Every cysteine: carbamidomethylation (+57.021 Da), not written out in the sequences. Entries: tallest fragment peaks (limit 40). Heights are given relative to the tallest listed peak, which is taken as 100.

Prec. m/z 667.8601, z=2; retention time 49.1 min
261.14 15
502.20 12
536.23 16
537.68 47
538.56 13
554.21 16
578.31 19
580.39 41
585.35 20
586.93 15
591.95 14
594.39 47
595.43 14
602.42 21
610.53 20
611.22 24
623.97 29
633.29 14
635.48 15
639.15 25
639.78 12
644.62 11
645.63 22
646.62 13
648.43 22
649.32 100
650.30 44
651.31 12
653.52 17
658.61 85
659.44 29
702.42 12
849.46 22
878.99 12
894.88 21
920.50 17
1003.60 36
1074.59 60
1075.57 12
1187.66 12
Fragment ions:
m/z 261.14: y2
m/z 537.68: b10++
m/z 594.39: b11++
m/z 602.42: y11++
m/z 633.29: b6
m/z 658.61: precursor-H2O++
m/z 702.42: y6
m/z 849.46: y7
m/z 920.50: y8
m/z 1003.60: b9
m/z 1074.59: b10
m/z 1075.57: b10 13C
m/z 1187.66: b11
Top candidate: MGLLAFRDVALE
Estimated confidence: 99%
Lower-ranked matches: n/a
Chemical formula: C60H99N15O17S | Calculated mass: 1333.7064 Da | Mass error: -0.6 ppm | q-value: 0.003 | Precursor neutral mass: 1333.706 Da

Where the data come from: Sample details: run type: standard; material: synthetic tryptic peptide pool. Peptides were fragmented with CID and the spectra were recorded on Orbitrap Fusion ETD. Expect fragment mass errors of up to 0.5 m/z. Material: synthetic peptides.